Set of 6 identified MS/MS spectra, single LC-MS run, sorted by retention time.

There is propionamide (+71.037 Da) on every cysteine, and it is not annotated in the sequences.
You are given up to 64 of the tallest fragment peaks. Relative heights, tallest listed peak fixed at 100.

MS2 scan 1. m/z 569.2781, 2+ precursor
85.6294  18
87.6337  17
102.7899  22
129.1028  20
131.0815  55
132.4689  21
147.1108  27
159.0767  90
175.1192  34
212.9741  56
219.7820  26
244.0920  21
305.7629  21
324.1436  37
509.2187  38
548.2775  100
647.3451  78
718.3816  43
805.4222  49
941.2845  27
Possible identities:
1. SASSSAVSSAGAR (confidence 99%)
Modifications: none
Mass error: -0.5 ppm
Matched intensity: 56%
Backbone bonds with an ion: 6 of 12
Species: Bos taurus
Identified fragments: y1 +R (175.1192) | y6 (548.2775) | y7 +V (647.3451) | y8 +A (718.3816) | y9 +S (805.4222) | b2 +SA (159.0767) | a2 (131.0815)

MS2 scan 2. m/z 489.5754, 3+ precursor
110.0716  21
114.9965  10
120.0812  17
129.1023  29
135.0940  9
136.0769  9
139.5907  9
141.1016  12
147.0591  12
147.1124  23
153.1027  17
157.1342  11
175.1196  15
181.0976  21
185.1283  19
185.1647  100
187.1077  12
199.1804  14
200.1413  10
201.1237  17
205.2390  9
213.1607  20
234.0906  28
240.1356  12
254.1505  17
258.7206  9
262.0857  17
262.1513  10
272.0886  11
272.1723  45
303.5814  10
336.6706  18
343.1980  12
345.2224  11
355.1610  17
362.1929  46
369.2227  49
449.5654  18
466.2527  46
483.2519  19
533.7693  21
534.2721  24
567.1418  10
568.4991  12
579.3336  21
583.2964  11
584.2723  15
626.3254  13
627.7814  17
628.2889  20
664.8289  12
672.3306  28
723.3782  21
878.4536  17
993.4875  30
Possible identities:
1. VISCDGGGGALGHPR (confidence 99%)
Modifications: only the fixed ones
Mass error: -3.6 ppm
Matched intensity: 34%
Backbone bonds with an ion: 8 of 14
Species: Bos taurus
Identified fragments: y1 +R (175.1196) | y2 +P (272.1723) | y4 +GH (466.2527) | y5 +L (579.3336) | y10 (878.4536) | y11 +D (993.4875) | y12 2+ +C (584.2723) | y13 2+ +S (627.7814) | b2 +VI (213.1607) | a2 (185.1647) | immonium H (110.0716) | y13 2+ isotope (628.2889)

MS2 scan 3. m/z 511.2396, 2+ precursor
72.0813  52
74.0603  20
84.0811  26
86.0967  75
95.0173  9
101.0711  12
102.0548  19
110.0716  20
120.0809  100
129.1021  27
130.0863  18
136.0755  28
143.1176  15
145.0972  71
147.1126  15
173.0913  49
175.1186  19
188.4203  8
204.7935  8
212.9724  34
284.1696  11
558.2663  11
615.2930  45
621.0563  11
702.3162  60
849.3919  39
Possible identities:
1. TAFSGGYYR (confidence 99%)
Modifications: none
Mass error: -1.8 ppm
Matched intensity: 55%
Backbone bonds with an ion: 5 of 8
Species: Bos taurus
Identified fragments: y1 +R (175.1186) | y4 +GYY (558.2663) | y5 +G (615.2930) | y6 +S (702.3162) | y7 +F (849.3919) | b2 +TA (173.0913) | a1 (74.0603) | a2 (145.0972) | immonium F (120.0809) | immonium Y (136.0755)

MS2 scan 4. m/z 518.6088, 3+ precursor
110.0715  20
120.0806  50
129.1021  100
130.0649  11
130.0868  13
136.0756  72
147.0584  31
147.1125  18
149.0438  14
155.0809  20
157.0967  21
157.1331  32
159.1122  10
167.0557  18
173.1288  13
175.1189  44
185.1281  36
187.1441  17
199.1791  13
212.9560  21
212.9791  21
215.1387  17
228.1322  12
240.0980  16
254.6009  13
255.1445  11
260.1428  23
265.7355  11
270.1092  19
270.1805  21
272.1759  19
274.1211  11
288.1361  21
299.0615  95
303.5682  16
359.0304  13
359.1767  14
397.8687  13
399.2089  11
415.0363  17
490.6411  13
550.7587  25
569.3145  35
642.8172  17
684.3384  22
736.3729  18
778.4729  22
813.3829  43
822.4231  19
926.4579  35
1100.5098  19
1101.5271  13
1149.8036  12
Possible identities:
1. GVIALCIEDGSIHR (confidence 98%)
Modifications: only the fixed ones
Mass error: +0.9 ppm
Matched intensity: 32%
Backbone bonds with an ion: 8 of 13
Species: Bos taurus
Identified fragments: y1 +R (175.1189) | y5 (569.3145) | y6 +D (684.3384) | y7 +E (813.3829) | y8 +I (926.4579) | y9 +C (1100.5098) | y9 2+ (550.7587) | y11 2+ +AL (642.8172) | b2 +GV (157.0967) | b3 +I (270.1805) | a2 (129.1021) | immonium H (110.0715)

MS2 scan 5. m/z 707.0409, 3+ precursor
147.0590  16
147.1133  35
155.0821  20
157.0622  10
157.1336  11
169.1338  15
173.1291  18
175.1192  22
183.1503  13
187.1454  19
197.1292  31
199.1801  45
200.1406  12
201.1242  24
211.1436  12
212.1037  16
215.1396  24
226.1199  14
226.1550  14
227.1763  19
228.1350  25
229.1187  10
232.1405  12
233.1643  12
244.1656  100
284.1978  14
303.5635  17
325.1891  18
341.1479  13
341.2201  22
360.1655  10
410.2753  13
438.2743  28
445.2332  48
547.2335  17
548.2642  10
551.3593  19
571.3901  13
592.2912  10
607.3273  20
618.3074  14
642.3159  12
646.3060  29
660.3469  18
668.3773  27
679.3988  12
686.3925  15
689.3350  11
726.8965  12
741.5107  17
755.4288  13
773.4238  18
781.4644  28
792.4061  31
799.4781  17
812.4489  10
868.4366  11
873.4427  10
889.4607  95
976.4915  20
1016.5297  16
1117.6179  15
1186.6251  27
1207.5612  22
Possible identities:
1. LTFPGGLLIGCSPGFMNVPK (confidence 90%)
Modifications: only the fixed ones
Mass error: +0.1 ppm
Matched intensity: 54%
Backbone bonds with an ion: 9 of 19
Species: Bos taurus
Identified fragments: y1 +K (147.1133) | y2 +P (244.1656) | y7 (792.4061) | y8 +P (889.4607) | y8 2+ (445.2332) | y9 +S (976.4915) | y11 +GC (1207.5612) | b2 +LT (215.1396) | b7 (686.3925) | b8 +L (799.4781) | y2-H2O (226.1550) | b2-H2O (197.1292) | b7-H2O (668.3773) | b8-H2O (781.4644) | a2 (187.1454) | internal PGG (212.1037) | internal GGL (228.1350) | internal GLL (284.1978) | internal PGGL (325.1891) | internal GGLL (341.2201) | internal PGGLL (438.2743) | internal PGFMN (547.2335) | internal PGGLLI (551.3593) | internal PGFMNV (646.3060)

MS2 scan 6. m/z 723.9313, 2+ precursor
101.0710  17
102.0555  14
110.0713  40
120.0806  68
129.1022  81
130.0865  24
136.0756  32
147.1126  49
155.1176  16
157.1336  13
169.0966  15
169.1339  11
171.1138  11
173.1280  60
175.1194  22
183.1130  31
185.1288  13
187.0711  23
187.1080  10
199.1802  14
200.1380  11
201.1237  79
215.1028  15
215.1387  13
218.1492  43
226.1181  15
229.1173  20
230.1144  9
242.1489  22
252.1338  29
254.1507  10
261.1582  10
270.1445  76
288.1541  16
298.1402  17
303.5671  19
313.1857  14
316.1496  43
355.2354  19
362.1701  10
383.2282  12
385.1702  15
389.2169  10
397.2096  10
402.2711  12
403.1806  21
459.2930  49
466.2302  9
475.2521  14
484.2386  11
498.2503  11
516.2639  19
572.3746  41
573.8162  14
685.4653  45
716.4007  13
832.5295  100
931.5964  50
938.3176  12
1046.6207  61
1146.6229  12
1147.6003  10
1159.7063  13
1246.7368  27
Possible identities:
1. LSSLDVFLIGAIAK (confidence 99%)
Modifications: none
Mass error: -0.9 ppm
Matched intensity: 75%
Backbone bonds with an ion: 11 of 13
Species: Bos taurus
Identified fragments: y1 +K (147.1126) | y2 +A (218.1492) | y4 +AI (402.2711) | y5 +G (459.2930) | y6 +I (572.3746) | y7 +L (685.4653) | y8 +F (832.5295) | y9 +V (931.5964) | y10 +D (1046.6207) | y11 +L (1159.7063) | y12 +S (1246.7368) | b2 +LS (201.1237) | b3 +S (288.1541) | b5 +LD (516.2639) | y1-H2O (129.1022) | y1-NH3 (130.0865) | y2-H2O (200.1380) | b2-H2O (183.1130) | b3-H2O (270.1445) | b4-H2O (383.2282) | b5-H2O (498.2503) | a2 (173.1280) | internal AI-CO (157.1336) | internal IG (171.1138) | internal AI (185.1288) | internal DV-CO (187.1080) | internal DV (215.1028) | internal LD (229.1173) | internal IGA (242.1489) | internal FL (261.1582) | internal SLD-H2O (298.1402) | internal GAIA (313.1857) | internal SLD (316.1496) | internal LIGA (355.2354) | internal DVF (362.1701) | internal SSLD (403.1806) | internal LDVF (475.2521) | immonium F (120.0806)

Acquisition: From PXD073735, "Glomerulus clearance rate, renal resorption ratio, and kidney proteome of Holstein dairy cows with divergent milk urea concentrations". The sample comes from Bos taurus. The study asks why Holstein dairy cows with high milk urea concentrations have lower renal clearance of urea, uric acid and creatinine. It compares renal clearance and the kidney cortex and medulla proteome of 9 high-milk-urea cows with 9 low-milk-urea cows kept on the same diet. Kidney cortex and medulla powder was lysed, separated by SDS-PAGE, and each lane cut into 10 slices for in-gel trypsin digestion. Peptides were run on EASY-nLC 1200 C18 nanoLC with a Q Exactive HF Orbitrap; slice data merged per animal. Recorded for this sample: strain: German Holstein; material: kidney cortex and medulla; medium: total mixed ration, 15% crude protein. Enzyme: trypsin. Measurements were performed with Q Exactive HF as the instrument.